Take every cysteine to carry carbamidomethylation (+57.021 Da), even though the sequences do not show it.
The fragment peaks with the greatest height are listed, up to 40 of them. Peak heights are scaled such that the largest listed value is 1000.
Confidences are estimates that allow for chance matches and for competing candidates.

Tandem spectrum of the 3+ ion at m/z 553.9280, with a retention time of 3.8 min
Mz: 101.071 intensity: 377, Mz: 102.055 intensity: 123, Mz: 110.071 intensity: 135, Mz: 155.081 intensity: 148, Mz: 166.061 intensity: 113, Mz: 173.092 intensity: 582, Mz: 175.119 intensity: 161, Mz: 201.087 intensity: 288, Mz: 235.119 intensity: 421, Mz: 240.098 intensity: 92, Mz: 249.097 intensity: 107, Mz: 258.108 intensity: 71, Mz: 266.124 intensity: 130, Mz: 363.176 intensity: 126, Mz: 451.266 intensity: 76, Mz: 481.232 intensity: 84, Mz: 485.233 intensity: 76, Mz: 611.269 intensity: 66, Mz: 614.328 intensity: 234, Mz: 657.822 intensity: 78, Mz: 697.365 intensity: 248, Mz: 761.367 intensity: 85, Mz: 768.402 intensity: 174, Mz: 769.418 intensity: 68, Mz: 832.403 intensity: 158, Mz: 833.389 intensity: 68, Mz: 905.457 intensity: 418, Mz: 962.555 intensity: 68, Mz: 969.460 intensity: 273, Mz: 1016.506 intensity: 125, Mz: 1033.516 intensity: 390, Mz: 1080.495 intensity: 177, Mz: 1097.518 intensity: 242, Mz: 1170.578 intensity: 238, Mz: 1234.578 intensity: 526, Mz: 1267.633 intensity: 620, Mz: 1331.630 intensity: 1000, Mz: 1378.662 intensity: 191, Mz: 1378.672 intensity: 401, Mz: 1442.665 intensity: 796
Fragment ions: {"175.119": "y1 +R", "451.266": "y3 +YL", "614.328": "y4 +Y", "761.367": "y5 +M[+15.9949]", "832.403": "y6 +A", "969.460": "y7 +H", "485.233": "y7++", "1097.518": "y8 +Q", "1234.578": "y9 +H", "1331.630": "y10 +P", "201.087": "b2 +AE", "697.365": "y5-CH4SO", "768.402": "y6-CH4SO", "905.457": "y7-CH4SO", "1033.516": "y8-CH4SO", "1080.495": "y8-NH3", "1170.578": "y9-CH4SO", "1267.633": "y10-CH4SO", "1442.665": "y11-NH3", "173.092": "a2", "235.119": "int PH", "240.098": "int EQ-H2O", "258.108": "int EQ", "266.124": "int HQ", "363.176": "int QPH", "101.071": "imm. Q", "102.055": "imm. E", "110.071": "imm. H"}
What it could be:
  AEQPHQHAM[+15.9949]YYLR (confidence 99%)
Modified residues: oxidation on M9 | Formula: C73H106N22O21S | Theoretical neutral mass: 1658.7624 Da | Order taken from the database: A1-E2, Y11-L12

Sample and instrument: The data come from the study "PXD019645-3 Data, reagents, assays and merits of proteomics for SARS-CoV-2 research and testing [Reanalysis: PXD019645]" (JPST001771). Sample details: material: cells. Protein digestion was performed with trypsin. Acquisition instrument: Orbitrap Fusion Lumos.